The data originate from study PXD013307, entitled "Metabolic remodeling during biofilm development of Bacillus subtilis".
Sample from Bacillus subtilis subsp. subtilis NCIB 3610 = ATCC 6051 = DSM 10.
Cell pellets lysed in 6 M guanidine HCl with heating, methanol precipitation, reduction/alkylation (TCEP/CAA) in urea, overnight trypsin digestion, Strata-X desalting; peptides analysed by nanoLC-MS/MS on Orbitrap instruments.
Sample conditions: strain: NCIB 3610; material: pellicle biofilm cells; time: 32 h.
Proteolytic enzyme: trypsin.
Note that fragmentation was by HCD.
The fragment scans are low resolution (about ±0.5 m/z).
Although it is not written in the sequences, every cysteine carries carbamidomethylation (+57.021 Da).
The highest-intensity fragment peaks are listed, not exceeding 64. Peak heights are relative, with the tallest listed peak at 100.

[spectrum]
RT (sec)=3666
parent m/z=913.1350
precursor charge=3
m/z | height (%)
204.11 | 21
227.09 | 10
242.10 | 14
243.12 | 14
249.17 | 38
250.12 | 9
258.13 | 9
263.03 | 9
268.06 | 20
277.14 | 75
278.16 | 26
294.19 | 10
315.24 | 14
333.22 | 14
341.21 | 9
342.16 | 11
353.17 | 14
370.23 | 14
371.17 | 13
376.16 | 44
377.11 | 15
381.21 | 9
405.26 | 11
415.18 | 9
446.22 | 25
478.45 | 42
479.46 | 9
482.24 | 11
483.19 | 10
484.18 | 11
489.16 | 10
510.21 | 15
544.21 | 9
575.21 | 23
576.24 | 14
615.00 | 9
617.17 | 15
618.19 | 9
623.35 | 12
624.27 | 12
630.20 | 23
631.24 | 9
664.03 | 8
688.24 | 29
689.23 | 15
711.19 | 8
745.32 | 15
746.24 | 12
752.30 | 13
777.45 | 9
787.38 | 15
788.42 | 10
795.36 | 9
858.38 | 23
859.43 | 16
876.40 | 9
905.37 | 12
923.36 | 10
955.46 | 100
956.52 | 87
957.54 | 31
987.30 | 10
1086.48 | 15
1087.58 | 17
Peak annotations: 204.11 y2 | 249.17 a2 | 277.14 b2 | 333.22 y3 | 376.16 b3 | 377.11 b3 13C | 446.22 y4 | 478.45 y9^2 | 489.16 b4 | 575.21 y5 | 688.24 y6 or b13^2 | 745.32 b6 | 787.38 y7 | 788.42 y7 13C | 858.38 y8 or b7 | 955.46 y9 | 1086.48 y10
Plausible peptides: {"IYVLQQLEDGGTGYNMPAVLELEGK": 0.99}
Modifications: none
Elemental formula: C122H193N29O40S
Mass error: +5.5 ppm
Intensity explained: 44%
Backbone bonds with an ion: 11 of 24